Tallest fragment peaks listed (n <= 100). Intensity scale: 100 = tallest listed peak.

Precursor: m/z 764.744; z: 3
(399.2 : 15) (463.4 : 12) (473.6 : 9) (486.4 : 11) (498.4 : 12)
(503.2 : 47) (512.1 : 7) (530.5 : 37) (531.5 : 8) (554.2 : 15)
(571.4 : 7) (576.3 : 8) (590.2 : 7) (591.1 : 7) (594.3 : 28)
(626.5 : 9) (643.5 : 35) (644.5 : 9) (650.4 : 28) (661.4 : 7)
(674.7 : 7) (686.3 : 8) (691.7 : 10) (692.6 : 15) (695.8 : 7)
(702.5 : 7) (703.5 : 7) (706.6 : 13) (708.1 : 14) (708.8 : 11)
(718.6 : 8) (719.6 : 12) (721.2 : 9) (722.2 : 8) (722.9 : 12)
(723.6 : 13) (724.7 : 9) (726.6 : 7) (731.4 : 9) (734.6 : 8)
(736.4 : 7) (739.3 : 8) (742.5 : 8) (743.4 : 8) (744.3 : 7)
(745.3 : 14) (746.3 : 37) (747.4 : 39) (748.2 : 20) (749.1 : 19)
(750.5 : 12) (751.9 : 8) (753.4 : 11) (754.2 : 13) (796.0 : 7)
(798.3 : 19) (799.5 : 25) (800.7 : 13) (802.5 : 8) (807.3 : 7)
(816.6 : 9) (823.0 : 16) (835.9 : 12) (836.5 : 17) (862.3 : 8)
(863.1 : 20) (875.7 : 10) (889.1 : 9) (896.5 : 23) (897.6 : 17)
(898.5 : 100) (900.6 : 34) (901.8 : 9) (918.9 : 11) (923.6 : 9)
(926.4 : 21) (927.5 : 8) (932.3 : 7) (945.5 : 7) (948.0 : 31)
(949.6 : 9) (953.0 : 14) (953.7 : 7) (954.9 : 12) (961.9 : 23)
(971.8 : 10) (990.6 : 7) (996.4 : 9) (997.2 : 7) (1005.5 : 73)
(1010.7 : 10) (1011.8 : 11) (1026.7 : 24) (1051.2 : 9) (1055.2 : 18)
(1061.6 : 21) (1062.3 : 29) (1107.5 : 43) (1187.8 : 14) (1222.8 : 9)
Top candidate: AVLDVAETGTEAAAATGVIGGIRK with a sodium ion in place of a proton (+21.982 Da); the site is not settled
Confidence in the match: 0.90
From protein: Serine protease inhibitor A3K (Serpina3k, P07759) | Protein positions: 361-384 | Observed mass: 2291.210 Da
Labelled peaks: 1005.5 y21++ | 747.4 y16++ or b16++ | 530.5 y5 | 643.5 y6 | 900.6 y9 | 799.5 y8 | 1061.6 y22++ | 399.2 b4 | 800.7 y8 iso1 | 498.4 b5 | 644.5 y6 iso1 | 531.5 y5 iso1 | 742.5 y7 | 661.4 b14++ | 953.7 y10-H2O

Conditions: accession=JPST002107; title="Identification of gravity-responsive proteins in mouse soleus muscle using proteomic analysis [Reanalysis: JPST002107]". The sample originates from Mus musculus. Experimental condition: strain: C57BL/6J; material: soleus muscle; treatment: spaceflight. Digested with trypsin. The spectra were recorded on LTQ Orbitrap Elite. Fragment tolerance: 0.5 m/z.